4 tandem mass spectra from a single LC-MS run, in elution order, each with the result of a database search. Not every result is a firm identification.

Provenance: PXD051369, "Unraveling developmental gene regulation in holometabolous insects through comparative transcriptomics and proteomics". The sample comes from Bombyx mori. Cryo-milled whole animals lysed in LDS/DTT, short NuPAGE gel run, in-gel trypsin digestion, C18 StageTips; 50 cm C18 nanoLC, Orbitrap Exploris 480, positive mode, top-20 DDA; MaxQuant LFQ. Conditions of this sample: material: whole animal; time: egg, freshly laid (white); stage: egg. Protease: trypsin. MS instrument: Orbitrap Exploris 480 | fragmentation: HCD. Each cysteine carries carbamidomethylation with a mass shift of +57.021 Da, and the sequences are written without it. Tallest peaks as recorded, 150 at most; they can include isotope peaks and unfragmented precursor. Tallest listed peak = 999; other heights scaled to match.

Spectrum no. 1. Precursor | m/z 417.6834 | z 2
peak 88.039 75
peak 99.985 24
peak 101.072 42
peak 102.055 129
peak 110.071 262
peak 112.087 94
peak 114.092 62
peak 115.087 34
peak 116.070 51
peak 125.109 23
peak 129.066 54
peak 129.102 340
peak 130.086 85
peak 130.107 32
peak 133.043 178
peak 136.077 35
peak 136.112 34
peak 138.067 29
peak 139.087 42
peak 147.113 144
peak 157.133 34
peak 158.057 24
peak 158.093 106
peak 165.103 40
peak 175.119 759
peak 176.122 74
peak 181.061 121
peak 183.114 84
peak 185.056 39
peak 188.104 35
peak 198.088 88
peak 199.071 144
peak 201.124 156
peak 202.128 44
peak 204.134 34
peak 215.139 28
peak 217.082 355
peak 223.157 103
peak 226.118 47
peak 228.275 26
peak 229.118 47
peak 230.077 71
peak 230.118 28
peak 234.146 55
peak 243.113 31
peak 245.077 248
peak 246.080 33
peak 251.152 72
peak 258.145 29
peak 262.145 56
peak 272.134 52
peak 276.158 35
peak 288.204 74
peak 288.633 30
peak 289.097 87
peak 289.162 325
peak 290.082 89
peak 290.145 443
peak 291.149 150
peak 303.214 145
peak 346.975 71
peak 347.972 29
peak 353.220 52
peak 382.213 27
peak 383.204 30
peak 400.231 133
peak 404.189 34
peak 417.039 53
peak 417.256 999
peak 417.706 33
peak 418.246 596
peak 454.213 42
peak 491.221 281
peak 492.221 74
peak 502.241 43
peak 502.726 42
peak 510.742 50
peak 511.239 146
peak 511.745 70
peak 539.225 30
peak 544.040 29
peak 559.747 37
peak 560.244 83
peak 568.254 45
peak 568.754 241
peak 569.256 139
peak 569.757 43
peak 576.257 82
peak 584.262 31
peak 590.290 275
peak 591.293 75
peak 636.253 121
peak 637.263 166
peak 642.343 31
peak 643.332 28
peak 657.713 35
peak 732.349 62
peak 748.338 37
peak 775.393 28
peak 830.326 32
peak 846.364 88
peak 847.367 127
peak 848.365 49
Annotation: 175.119 [y1 +R] | 289.162 [y2 +N] | 404.189 [y3 +D] | 491.221 [y4 +S] | 590.290 [y5 +V] | 245.077 [b2 +DE] | 158.093 [y1-NH3] | 272.134 [y2-NH3] | 88.039 [a1] | 217.082 [a2] | 102.055 [immonium E] | 112.087 [immonium R-NH3] | 176.122 [y1 13C] | 246.080 [b2 13C] | 492.221 [y4 13C] | 591.293 [y5 13C]
Top hit: DEVSDNR [0.80]; or none of these [0.20]

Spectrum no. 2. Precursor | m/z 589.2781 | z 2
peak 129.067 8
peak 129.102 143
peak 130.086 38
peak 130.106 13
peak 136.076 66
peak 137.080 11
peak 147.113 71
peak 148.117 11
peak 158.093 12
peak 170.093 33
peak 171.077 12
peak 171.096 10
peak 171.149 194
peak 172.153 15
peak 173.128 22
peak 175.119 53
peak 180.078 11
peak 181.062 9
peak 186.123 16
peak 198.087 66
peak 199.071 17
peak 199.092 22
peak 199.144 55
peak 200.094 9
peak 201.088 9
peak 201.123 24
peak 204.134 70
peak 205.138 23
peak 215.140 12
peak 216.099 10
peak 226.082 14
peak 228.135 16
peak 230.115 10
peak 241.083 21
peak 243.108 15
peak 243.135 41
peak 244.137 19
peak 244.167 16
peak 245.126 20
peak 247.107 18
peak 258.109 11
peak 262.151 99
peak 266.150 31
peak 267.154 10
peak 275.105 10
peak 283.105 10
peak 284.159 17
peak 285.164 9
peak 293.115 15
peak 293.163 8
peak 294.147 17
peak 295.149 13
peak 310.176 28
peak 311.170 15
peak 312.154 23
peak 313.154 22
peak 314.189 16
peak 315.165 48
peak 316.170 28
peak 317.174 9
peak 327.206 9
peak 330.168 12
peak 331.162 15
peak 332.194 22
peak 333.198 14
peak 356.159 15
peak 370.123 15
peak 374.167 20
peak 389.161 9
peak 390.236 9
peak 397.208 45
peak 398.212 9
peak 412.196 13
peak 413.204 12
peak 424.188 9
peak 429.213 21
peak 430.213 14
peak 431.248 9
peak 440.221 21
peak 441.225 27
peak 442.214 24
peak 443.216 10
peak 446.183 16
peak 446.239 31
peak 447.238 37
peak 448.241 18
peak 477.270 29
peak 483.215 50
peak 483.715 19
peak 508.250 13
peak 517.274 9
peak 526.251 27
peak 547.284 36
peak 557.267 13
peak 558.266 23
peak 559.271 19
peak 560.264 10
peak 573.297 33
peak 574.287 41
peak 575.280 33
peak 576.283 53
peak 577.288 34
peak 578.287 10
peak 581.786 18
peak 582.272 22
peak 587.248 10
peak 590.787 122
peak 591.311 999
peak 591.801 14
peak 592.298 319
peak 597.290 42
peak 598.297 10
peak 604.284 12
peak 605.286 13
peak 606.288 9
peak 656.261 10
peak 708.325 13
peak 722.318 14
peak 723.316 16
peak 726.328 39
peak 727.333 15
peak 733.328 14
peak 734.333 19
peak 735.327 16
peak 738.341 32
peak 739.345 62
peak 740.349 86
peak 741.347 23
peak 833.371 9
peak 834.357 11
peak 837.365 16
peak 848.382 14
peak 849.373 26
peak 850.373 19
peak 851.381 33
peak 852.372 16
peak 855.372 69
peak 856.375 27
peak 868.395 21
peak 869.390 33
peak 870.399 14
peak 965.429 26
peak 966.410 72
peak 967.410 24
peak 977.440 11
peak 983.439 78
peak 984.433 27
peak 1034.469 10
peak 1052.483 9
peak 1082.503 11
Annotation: 147.113 [y1 +K] | 310.176 [y2 +Y] | 597.290 [y5 +DAT] | 726.328 [y6 +E] | 855.372 [y7 +E] | 129.102 [y1-H2O] | 130.086 [y1-NH3] | 708.325 [y6-H2O] | 837.365 [y7-H2O] | 136.076 [immonium Y] | 130.106 [y1-H2O 13C] | 137.080 [immonium Y 13C] | 148.117 [y1 13C] | 598.297 [y5 13C] | 727.333 [y6 13C] | 856.375 [y7 13C]
Top hit: KHGEEDATYK [0.75]; or none of these [0.25]

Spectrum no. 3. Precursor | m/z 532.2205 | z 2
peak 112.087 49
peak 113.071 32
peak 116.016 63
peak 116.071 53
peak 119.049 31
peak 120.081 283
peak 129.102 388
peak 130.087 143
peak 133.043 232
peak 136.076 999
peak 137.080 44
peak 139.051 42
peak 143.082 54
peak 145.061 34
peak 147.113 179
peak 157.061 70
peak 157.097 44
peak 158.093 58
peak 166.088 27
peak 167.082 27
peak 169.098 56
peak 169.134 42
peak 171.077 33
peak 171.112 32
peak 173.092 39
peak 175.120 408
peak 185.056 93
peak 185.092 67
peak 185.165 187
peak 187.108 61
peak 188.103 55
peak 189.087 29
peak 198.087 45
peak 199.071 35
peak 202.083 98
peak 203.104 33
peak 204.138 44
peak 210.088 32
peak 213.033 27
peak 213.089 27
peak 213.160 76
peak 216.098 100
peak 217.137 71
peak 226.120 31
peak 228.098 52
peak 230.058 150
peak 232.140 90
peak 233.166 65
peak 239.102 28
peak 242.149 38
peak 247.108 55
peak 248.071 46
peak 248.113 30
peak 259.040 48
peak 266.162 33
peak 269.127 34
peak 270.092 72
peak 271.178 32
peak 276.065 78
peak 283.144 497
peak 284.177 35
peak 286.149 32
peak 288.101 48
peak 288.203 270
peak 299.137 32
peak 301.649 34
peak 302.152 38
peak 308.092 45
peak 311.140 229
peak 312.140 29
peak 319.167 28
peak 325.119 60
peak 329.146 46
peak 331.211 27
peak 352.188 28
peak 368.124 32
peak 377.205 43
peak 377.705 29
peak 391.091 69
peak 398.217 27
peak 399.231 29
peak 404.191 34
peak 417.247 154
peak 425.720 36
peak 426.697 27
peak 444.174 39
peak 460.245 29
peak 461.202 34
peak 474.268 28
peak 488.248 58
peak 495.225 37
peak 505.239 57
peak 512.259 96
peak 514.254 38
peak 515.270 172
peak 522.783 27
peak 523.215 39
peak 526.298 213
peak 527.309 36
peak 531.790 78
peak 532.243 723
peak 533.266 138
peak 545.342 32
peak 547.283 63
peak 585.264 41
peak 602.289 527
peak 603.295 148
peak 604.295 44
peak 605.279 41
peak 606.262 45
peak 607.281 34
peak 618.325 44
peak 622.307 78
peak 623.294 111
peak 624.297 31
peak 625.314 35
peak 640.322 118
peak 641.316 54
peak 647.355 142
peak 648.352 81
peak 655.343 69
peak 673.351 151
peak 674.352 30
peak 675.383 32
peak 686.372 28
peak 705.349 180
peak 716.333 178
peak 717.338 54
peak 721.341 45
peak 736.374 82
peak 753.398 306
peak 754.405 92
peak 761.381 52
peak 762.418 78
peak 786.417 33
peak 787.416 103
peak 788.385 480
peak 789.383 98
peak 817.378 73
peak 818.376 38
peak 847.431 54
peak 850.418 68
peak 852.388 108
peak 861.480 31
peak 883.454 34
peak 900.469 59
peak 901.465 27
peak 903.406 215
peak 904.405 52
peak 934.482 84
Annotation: 175.120 [y1 +R] | 673.351 [y5] | 788.385 [y6 +D] | 903.406 [y7 +D] | 276.065 [b2 +CD] | 391.091 [b3 +D] | 158.093 [y1-NH3] | 655.343 [y5-H2O] | 133.043 [a1] | 248.071 [a2] | 523.215 [parent-H2O 2+] | 112.087 [immonium R-NH3] | 674.352 [y5 13C] | 789.383 [y6 13C] | 904.405 [y7 13C]
Top hit: CDDHM[Oxidation]ITR [0.30]; or none of these [0.70]

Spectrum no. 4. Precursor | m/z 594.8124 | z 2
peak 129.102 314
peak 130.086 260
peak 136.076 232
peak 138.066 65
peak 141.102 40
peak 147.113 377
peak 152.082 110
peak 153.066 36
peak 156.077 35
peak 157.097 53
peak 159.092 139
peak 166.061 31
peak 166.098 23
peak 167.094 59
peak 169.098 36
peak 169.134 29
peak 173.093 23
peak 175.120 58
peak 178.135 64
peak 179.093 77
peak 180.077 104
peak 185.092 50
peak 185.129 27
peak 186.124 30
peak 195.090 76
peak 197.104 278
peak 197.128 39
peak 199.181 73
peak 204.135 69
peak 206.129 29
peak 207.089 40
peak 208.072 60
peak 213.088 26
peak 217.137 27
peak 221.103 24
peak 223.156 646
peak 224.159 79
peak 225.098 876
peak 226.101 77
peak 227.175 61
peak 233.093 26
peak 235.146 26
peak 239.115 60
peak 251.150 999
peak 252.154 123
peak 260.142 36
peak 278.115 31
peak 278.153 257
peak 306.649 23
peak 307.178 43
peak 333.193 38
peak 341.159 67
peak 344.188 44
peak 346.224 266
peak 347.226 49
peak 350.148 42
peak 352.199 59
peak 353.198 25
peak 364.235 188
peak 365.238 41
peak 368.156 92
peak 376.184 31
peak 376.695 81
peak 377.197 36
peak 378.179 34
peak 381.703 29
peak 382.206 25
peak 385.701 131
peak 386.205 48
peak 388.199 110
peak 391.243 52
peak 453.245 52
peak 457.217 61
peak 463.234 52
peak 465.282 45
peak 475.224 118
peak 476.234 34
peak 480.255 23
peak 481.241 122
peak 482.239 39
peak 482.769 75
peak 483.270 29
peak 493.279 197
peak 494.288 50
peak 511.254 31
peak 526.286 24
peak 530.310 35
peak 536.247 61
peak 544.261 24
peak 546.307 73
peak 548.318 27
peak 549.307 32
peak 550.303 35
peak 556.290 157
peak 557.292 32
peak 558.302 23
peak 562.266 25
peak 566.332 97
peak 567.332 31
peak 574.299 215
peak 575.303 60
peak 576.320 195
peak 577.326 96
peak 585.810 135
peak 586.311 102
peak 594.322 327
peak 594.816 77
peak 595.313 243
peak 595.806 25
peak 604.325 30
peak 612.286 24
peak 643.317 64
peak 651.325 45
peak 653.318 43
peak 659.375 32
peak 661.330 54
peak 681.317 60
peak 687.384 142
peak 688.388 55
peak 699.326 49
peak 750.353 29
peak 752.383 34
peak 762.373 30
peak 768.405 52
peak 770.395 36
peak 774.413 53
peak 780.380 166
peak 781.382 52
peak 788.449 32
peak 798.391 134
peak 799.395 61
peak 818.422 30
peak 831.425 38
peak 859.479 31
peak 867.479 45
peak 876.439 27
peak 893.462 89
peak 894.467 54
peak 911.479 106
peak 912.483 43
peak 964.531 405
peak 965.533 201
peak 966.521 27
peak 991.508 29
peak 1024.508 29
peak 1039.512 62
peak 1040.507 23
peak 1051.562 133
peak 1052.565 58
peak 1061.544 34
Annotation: -
Top hit: unassigned